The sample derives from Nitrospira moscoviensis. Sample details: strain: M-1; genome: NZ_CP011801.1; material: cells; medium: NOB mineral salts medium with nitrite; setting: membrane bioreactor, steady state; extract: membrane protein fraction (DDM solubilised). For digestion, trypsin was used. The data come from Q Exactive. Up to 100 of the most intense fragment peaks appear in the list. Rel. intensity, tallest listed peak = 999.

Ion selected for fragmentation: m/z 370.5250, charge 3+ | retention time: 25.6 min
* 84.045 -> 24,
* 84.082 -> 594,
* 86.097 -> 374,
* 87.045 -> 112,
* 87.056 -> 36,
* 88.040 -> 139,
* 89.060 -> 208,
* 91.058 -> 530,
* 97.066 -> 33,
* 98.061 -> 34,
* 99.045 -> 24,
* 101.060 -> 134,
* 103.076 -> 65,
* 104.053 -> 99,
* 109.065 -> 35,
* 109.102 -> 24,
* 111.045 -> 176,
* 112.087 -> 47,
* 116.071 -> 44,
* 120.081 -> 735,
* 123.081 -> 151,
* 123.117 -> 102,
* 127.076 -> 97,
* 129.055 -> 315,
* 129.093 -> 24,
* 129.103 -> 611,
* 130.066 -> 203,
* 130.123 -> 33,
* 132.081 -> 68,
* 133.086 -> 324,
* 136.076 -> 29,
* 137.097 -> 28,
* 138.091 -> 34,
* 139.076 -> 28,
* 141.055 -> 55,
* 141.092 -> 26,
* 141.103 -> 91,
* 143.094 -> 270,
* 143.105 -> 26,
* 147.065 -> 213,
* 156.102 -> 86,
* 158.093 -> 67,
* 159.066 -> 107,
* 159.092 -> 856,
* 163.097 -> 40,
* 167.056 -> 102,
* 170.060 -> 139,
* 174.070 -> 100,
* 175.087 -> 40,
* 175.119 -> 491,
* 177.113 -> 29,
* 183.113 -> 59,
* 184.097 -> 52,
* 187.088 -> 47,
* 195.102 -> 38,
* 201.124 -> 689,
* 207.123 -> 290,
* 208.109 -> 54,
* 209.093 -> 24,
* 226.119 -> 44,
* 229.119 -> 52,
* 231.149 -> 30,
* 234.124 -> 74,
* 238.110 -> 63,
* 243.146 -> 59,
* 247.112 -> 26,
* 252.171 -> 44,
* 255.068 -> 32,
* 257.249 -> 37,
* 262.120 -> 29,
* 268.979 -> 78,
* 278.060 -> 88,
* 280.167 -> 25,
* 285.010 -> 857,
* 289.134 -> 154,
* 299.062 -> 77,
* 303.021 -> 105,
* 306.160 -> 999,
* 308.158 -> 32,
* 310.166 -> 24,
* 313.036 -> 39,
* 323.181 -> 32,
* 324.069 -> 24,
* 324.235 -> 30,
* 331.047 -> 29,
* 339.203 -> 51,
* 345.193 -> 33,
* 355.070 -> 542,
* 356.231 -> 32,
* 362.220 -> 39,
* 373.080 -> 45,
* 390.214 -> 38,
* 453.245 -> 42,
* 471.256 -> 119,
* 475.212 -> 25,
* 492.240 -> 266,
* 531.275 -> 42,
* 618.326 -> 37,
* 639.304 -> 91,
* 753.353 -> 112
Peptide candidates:
- DLKNFWMR (almost certain, 99%)
PTMs: none | Cleavages seen: 6 of 7 | From protein: Alginate export domain-containing protein (NITMOv2_4425, A0A0K2GIM6) | Neutral mass: 1108.553 Da | Specificity: one end was not made by the enzyme | Order not shown by the fragments: D1-L2
Fragment ions: 306.16 y2, 159.09 immonium W, 120.08 immonium F, 201.12 a2, 84.08 immonium K-NH3, 175.12 y1, 86.10 immonium L/I, 492.24 y3, 289.13 y2-NH3, 88.04 a1, 471.26 b4, 753.35 y5, 104.05 immonium M, 639.30 y4, 158.09 y1-NH3, 238.11 y3-NH3 2+, 229.12 b2, 339.20 b3-H2O, 112.09 immonium R-NH3, 453.25 b4-H2O, 390.21 int. KNF, 618.33 b5, 87.06 immonium N, 356.23 int. LKN, 475.21 y3-NH3